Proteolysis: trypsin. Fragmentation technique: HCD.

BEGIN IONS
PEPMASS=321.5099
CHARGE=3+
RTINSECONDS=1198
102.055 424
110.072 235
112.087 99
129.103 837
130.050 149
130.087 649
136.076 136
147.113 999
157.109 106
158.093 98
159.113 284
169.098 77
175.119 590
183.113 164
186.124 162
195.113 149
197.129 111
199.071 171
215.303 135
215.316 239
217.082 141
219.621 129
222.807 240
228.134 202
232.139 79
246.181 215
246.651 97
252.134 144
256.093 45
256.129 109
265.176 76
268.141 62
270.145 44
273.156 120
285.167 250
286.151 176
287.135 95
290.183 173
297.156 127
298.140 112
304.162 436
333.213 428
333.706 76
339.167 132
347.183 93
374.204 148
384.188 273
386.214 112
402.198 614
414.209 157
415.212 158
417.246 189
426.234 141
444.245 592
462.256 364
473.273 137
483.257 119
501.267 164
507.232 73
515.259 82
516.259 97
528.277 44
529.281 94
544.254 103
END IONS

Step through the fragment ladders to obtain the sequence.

Precursor neutral mass is 961.508 Da (m/z 321.5099, charge state 3+).

Starting from water plus a proton (19.018), the y series reads from the C-terminus:
y1 147.113: +128.095 = K
y2 246.181: +99.068 = V
y3 333.213: +87.032 = S
y4 462.256: +129.043 = E
Beyond the last y ion, up to the whole peptide (MH+): 500.26 = an open gap

b series, N-terminal end first, starting from the mass of a proton (1.007):
b2 186.124: +185.117 = possibly G + K
b3 273.156: +87.032 = S
b4 402.198: +129.042 = E
b5 501.267: +99.069 = V

That gives <185.117>SEVESVK; these steps do not settle the rest.

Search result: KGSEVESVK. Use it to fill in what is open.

KG accounts for the 185.117 gap (calc. 185.116).
Whole peptide: calculated 961.508 Da, measured 961.508.

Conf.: very high
Marked peaks: {"102.055": "immonium E", "129.103": "y1-H2O", "130.087": "y1-NH3", "147.113": "y1", "169.098": "b2-NH3", "186.124": "b2", "246.181": "y2", "256.129": "b3-NH3", "273.156": "b3", "333.213": "y3", "374.204": "a4", "384.188": "b4-H2O", "402.198": "b4", "444.245": "y4-H2O", "462.256": "y4", "473.273": "a5", "483.257": "b5-H2O", "501.267": "b5"}